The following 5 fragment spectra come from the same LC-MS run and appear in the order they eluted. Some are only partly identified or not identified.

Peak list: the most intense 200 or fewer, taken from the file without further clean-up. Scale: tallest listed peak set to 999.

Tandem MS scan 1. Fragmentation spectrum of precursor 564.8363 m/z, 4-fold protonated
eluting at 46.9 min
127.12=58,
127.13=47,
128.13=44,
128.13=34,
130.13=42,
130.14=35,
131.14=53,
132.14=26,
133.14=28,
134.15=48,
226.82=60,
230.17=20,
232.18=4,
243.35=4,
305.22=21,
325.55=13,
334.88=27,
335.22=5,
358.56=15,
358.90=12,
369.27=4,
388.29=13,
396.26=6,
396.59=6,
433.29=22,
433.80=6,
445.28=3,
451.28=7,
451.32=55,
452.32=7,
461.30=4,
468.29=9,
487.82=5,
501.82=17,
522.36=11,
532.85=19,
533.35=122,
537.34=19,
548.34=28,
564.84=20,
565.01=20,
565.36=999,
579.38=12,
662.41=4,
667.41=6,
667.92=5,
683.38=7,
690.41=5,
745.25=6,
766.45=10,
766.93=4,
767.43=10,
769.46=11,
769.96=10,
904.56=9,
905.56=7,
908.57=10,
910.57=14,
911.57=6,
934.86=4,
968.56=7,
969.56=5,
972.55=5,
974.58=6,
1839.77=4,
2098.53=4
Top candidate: [+304.2071]-K[+304.2071]QHALFSEQQK[+304.2071]
Match confidence: 90%
Ion assignments:
- 127.12: tag reporter
- 127.13: tag reporter
- 128.13: tag reporter
- 128.13: tag reporter
- 130.13: tag reporter
- 130.14: tag reporter
- 131.14: tag reporter
- 132.14: tag reporter
- 133.14: tag reporter
- 134.15: tag reporter
- 305.22: intact tag
- 334.88: b3 3+
- 335.22: b3 3+ 13C
- 358.56: b4 3+
- 358.90: b4 3+ 13C
- 369.27: b1 2+
- 396.26: b5 3+
- 396.59: b5 3+ 13C
- 433.29: b2 2+
- 433.80: b2 2+ 13C
- 445.28: b6 3+
- 451.32: y1
- 452.32: y1 13C
- 501.82: b3 2+
- 537.34: b4 2+
- 564.84: precursor 4+
- 579.38: y2
- 667.41: b6 2+
- 667.92: b6 2+ 13C
- 690.41: y3-NH3
- 766.45: b8-H2O 2+
- 766.93: b8-NH3 2+

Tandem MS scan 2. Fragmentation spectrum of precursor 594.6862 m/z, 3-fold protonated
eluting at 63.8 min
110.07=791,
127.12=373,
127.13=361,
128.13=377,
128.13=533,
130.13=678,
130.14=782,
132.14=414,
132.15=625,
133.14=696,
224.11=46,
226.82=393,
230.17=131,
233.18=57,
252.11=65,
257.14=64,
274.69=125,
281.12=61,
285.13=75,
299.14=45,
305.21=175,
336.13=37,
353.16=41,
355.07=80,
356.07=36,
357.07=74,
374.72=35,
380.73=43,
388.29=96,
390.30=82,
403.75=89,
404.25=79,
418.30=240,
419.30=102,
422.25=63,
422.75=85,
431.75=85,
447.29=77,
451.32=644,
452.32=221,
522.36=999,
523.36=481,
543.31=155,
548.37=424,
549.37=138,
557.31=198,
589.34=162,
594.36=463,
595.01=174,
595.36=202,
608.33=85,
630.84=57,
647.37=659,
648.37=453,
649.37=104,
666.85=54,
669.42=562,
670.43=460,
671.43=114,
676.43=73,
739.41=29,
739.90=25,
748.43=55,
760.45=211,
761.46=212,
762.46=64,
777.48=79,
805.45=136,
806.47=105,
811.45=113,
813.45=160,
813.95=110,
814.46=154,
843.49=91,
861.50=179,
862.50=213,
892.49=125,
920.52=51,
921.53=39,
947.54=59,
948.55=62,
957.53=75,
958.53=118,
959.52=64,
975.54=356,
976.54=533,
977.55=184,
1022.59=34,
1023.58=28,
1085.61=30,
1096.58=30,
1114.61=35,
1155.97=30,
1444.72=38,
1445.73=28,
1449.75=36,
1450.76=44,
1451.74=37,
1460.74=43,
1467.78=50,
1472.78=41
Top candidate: [+304.2071]-AAFPGGSITGAPK[+304.2071]
Match confidence: 90%
Ion assignments:
- 127.12: tag reporter
- 127.13: tag reporter
- 128.13: tag reporter
- 128.13: tag reporter
- 130.13: tag reporter
- 130.14: tag reporter
- 132.14: tag reporter
- 132.15: tag reporter
- 133.14: tag reporter
- 274.69: y2 2+
- 305.21: intact tag
- 380.73: y5-NH3 2+
- 447.29: b2
- 451.32: y1
- 452.32: y1 13C
- 548.37: y2
- 549.37: y2 13C
- 676.43: y4
- 748.43: b5
- 760.45: y5-NH3
- 777.48: y5
- 805.45: b6
- 892.49: b7
Likely interfering peptide: [+304.2071]-INDLTNHFAK[+304.2071] (3+), giving y2 522.36, b3 647.37, y3 669.42, b5 861.50, y5 920.52, b6 975.54

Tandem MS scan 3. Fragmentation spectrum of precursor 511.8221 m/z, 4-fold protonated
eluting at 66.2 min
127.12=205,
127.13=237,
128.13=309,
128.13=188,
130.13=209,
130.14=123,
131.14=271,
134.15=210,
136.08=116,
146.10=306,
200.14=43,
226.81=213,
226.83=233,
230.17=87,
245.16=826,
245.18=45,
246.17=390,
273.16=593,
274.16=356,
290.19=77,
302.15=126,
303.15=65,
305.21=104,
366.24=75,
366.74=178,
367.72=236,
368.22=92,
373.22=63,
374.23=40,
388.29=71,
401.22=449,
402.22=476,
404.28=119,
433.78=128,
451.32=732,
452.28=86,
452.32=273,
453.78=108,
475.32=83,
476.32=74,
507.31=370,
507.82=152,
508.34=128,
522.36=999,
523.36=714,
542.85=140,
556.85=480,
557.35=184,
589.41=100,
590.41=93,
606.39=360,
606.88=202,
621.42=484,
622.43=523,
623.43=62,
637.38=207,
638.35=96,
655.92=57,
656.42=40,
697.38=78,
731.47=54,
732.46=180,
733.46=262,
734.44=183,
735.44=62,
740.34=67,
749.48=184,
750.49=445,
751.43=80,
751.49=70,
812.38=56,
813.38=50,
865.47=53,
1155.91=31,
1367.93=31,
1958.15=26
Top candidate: [+304.2071]-K[+304.2071]EFVVVPGEK[+304.2071]
Match confidence: 95%
Ion assignments:
- 127.12: tag reporter
- 127.13: tag reporter
- 128.13: tag reporter
- 128.13: tag reporter
- 130.13: tag reporter
- 130.14: tag reporter
- 131.14: tag reporter
- 134.15: tag reporter
- 305.21: intact tag
- 367.72: y4 2+
- 368.22: y4 2+ 13C
- 433.78: b2 2+
- 451.32: y1
- 452.32: y1 13C
- 507.31: b3 2+
- 507.82: b3 2+ 13C
- 556.85: b4 2+
- 557.35: b4 2+ 13C
- 606.39: b5 2+
- 606.88: b5 2+ 13C
- 637.38: y3
- 655.92: b6 2+
- 656.42: b6 2+ 13C
- 734.44: y4
- 735.44: y4 13C

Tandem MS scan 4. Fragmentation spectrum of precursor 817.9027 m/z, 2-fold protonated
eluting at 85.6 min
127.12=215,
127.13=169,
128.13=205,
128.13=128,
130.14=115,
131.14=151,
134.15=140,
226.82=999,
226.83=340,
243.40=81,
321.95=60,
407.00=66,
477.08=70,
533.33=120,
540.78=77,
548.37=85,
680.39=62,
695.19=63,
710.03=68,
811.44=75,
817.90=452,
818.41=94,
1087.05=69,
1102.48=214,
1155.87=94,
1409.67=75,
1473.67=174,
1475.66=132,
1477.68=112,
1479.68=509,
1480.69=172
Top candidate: [+304.2071]-LDFMMQEFNR
Match confidence: 75%
Ion assignments:
- 127.12: tag reporter
- 127.13: tag reporter
- 128.13: tag reporter
- 128.13: tag reporter
- 130.14: tag reporter
- 131.14: tag reporter
- 134.15: tag reporter
- 533.33: b2
- 680.39: b3
- 811.44: b4
- 817.90: precursor 2+
- 818.41: precursor 2+ 13C
- 1102.48: y8

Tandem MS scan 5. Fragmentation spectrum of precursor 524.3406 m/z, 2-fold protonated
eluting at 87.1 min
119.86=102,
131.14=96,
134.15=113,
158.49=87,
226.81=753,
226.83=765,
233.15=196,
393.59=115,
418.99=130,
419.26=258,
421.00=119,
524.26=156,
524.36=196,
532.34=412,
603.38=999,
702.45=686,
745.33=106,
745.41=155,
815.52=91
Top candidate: [+304.2071]-NIAVITI
Match confidence: 85%
Ion assignments:
- 131.14: tag reporter
- 134.15: tag reporter
- 233.15: y2
- 419.26: b1
- 532.34: b2
- 603.38: b3
- 702.45: b4
- 815.52: b5

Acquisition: Proteins were digested with trypsin. Instrument: Orbitrap Fusion Lumos.